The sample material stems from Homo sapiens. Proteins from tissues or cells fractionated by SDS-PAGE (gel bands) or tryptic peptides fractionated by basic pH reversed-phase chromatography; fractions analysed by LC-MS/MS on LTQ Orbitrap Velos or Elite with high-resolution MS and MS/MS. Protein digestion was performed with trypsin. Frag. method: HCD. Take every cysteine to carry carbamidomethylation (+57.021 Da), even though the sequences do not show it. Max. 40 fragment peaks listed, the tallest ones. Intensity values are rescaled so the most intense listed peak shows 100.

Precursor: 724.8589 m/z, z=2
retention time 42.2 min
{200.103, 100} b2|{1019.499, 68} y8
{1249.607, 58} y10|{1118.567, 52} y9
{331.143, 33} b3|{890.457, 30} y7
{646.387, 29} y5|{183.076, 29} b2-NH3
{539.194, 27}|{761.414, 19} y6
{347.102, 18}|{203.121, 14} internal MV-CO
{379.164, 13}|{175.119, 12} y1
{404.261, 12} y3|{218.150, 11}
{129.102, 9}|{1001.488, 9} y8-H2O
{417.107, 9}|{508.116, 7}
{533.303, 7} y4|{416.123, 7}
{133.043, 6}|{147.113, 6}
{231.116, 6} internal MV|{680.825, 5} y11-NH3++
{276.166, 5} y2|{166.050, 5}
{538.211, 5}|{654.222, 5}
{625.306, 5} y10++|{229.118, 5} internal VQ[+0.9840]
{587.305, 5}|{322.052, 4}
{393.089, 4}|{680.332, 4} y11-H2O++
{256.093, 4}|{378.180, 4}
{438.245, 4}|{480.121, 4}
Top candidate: AQMVQ[+0.9840]EDLEKTR (0.99)
Elemental formula: C59H101N17O23S
Calculated monoisotopic mass: 1447.6977 Da
Mass error: +3.8 ppm
Intensity explained: 76%
Backbone bonds with an ion: 10 of 11
Protein: Moesin (MSN, P26038)
Species: Homo sapiens
Neutral mass: 1447.703 Da